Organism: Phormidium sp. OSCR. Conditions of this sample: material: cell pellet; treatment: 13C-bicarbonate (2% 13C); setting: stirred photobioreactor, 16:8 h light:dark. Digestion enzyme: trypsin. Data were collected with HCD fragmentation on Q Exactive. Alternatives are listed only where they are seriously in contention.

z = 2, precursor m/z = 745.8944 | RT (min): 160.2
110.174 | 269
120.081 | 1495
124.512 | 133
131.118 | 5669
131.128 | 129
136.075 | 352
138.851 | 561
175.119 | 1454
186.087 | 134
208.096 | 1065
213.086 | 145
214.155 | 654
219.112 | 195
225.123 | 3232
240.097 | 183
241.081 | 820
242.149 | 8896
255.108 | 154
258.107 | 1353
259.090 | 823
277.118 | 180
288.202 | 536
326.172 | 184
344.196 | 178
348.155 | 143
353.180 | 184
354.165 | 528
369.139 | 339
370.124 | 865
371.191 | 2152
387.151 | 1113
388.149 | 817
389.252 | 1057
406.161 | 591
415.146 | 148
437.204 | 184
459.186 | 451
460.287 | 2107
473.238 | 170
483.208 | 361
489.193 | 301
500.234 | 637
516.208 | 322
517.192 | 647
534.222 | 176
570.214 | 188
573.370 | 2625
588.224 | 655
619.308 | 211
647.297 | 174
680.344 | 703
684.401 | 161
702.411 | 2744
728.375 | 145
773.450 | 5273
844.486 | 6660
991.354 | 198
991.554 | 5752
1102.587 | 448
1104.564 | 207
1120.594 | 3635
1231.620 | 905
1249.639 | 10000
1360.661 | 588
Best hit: LQEEFAAELATLR
How sure: near certain, 99%
PTMs: none
Matched intensity: 84%
Backbone bonds with an ion: 11 of 12
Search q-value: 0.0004
Labelled peaks:
  175.119 y1
  288.202 y2
  389.252 y3
  460.287 y4
  573.370 y5
  702.411 y6
  773.450 y7
  844.486 y8
  991.554 y9
  1120.594 y10
  1249.639 y11
  242.149 b2
  371.191 b3
  500.234 b4
  647.297 b5
  684.401 y6-H2O
  1102.587 y10-H2O
  1231.620 y11-H2O
  1360.661 y12-NH3
  680.344 y12-H2O^2+
  225.123 b2-NH3
  353.180 b3-H2O
  354.165 b3-NH3
  483.208 b4-NH3
  214.155 a2
  619.308 a5
  219.112 FA internal
  240.097 QE-H2O internal
  241.081 EE-H2O internal
  258.107 QE internal
  259.090 EE internal
  277.118 EF internal
  348.155 EFA internal
  369.139 QEE-H2O internal
  387.151 QEE internal
  388.149 EEF-H2O internal
  406.161 EEF internal
  534.222 QEEF internal
  120.081 imm F